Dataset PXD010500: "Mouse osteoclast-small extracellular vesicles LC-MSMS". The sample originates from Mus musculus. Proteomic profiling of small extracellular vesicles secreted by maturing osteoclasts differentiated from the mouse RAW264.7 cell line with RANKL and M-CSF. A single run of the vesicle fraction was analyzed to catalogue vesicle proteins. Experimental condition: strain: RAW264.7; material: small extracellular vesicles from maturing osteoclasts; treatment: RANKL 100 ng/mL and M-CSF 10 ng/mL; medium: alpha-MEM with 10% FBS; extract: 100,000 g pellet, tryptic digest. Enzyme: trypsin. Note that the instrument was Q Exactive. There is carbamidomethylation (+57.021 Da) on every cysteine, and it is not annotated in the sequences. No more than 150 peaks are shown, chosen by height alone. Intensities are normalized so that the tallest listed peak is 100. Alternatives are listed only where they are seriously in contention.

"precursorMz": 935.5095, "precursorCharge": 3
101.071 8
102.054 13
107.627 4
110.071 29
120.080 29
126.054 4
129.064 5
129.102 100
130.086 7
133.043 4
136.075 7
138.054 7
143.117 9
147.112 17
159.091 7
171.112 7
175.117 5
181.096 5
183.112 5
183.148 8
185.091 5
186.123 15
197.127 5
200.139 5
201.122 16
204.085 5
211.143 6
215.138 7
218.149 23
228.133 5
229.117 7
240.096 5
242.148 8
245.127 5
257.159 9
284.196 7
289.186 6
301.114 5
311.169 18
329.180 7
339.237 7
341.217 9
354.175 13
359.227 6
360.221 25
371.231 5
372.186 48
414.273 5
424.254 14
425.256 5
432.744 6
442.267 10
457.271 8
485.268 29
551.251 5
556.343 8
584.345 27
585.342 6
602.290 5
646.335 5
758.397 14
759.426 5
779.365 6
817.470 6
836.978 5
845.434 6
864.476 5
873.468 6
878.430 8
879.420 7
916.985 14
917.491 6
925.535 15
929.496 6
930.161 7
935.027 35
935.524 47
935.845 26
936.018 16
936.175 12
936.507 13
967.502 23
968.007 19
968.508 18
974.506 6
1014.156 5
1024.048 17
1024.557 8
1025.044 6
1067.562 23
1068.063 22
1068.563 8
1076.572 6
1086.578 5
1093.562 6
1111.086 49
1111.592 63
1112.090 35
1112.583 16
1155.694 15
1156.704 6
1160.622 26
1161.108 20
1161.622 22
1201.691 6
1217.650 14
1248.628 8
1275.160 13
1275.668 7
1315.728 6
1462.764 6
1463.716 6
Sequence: AGKDLVSSLTSGLLTIGDRFGGALDAAAK
Est. probability: 0.99
Modified residues: none | Mass error: -0.5 ppm | Backbone bonds with an ion: 17 of 28 | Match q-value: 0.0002 | Protein: ATP-citrate synthase (Acly, Q91V92)
Ion assignments: a2 at 101.071; b3-H2O^2 at 120.080; b2 at 129.064; y1-H2O at 129.102; y1-NH3 at 130.086; GL-CO internal at 143.117; y1 at 147.112; GL internal at 171.112; GK internal at 186.123; LT-H2O internal at 197.127; y2-H2O at 200.139; y2-NH3 at 201.122; LT internal at 215.138; y2 at 218.149; DL internal at 229.117; GAL internal at 242.148; b3 at 257.159; GLL internal at 284.196; y3 at 289.186; b4-H2O at 354.175; y4 at 360.221; b4 at 372.186; a5 at 457.271; b5 at 485.268; a6 at 556.343; b6 at 584.345; b8 at 758.397; y18-H2O^2 at 864.476; y18^2 at 873.468; y19^2 at 916.985; y19^2 13C at 917.491; precursor-H2O^3 at 929.496; y20^2 at 967.502; y20^2 13C at 968.007; y20^2 13C2 at 968.508; y21^2 at 1024.048; y21^2 13C at 1024.557; y22^2 at 1067.562; y22^2 13C at 1068.063; y22^2 13C2 at 1068.563; y11 at 1076.572; y23^2 at 1111.086; y23^2 13C at 1111.592; y23^2 13C2 at 1112.090; y23^2 13C3 at 1112.583; y24^2 at 1160.622; y13 at 1248.628; y15 at 1462.764